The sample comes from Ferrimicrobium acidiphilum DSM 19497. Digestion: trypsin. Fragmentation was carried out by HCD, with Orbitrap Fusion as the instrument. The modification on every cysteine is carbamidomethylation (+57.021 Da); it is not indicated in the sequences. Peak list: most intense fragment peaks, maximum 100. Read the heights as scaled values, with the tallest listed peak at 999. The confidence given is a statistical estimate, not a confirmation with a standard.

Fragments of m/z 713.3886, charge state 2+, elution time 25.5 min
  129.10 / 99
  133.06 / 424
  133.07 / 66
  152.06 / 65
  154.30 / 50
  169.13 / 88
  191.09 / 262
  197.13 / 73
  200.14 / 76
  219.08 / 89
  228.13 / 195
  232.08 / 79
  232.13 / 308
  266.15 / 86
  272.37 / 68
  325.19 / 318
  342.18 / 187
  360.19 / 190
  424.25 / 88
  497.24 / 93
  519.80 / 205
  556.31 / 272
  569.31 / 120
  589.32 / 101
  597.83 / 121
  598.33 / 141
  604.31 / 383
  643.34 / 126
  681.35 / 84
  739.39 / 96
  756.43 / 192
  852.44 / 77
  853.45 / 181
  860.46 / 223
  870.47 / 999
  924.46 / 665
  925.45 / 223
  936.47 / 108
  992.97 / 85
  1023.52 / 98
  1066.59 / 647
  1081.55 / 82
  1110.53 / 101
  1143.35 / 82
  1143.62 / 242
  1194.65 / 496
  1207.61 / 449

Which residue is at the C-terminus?
N, asparagine.

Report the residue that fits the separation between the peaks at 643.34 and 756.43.
The match is leucine or isoleucine (L/I): gap 113.09, residue mass 113.08.

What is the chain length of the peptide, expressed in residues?
Residue count: 13.

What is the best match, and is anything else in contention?
LKDQGTLNPVQVN
Posterior probability: 99%

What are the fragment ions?
133.06: y1; 232.13: y2; 360.19: y3; 556.31: y5; 643.34: b6; 756.43: b7; 870.47: b8; 1066.59: b10; 1194.65: b11; 597.83: b11 2+; 342.18: y3-H2O; 739.39: b7-NH3; 853.45: b8-NH3; 589.32: b11-NH3 2+; 169.13: int(PV-CO); 197.13: int(PV); 200.14: int(LN-CO); 228.13: int(LN); 325.19: int(LNP); 424.25: int(LNPV); 598.33: b11 2+ isotope

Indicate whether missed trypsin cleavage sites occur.
Number missed: 1, directly after K2.

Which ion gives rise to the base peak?
m/z 870.47 is due to b8, that is, the first 8 residues (LKDQGTLN), charge 1+.